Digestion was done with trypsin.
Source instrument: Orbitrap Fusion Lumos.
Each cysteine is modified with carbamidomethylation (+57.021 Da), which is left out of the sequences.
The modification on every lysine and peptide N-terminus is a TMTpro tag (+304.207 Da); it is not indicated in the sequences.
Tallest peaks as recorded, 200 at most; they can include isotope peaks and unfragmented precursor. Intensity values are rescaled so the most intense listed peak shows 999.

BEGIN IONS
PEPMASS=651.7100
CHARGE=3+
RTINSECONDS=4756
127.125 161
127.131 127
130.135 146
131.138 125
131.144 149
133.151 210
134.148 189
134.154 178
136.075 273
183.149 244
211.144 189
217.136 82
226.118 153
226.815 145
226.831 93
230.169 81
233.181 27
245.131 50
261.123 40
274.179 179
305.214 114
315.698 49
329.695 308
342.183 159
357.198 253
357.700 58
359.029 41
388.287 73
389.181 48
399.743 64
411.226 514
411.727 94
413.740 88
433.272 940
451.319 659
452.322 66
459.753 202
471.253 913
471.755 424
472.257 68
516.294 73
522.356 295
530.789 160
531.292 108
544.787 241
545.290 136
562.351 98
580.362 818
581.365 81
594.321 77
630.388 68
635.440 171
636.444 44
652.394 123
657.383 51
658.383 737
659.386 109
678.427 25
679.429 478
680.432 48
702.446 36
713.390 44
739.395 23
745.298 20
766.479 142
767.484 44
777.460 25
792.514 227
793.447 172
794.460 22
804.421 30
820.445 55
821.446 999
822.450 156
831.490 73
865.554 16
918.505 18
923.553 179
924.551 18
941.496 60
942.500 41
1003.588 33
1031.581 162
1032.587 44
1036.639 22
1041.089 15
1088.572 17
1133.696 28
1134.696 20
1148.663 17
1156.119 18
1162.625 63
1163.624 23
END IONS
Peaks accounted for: [(451.319, "y1 +K"), (522.356, "y2 +A"), (635.440, "y3 +L"), (766.479, "y4 +M"), (865.554, "y5 +V"), (713.390, "b4"), (357.198, "b4++"), (413.740, "b5++ +I"), (941.496, "b6 +D"), (471.253, "b6++"), (1088.572, "b7 +F"), (544.787, "b7++"), (594.321, "b8++ +V"), (217.136, "internal ML-CO"), (245.131, "internal ML"), (305.214, "cleaved tag"), (127.125, "reporter"), (127.131, "reporter"), (130.135, "reporter"), (131.138, "reporter"), (131.144, "reporter"), (133.151, "reporter"), (134.148, "reporter"), (134.154, "reporter"), (357.700, "b4++ isotope"), (452.322, "y1 isotope"), (471.755, "b6++ isotope"), (472.257, "b6++ 2nd isotope"), (545.290, "b7++ isotope"), (636.444, "y3 isotope"), (767.484, "y4 isotope"), (942.500, "b6 isotope")]
Assignment: VHGDIDFVMLAK, 99%
Chemical formula: C77[13C]14H147N17[15N]4O23S
Calculated monoisotopic mass: 1952.1050 Da
Error: +1.6 ppm
Explained intensity: 36%
Residues whose order the peaks leave open: V1-D4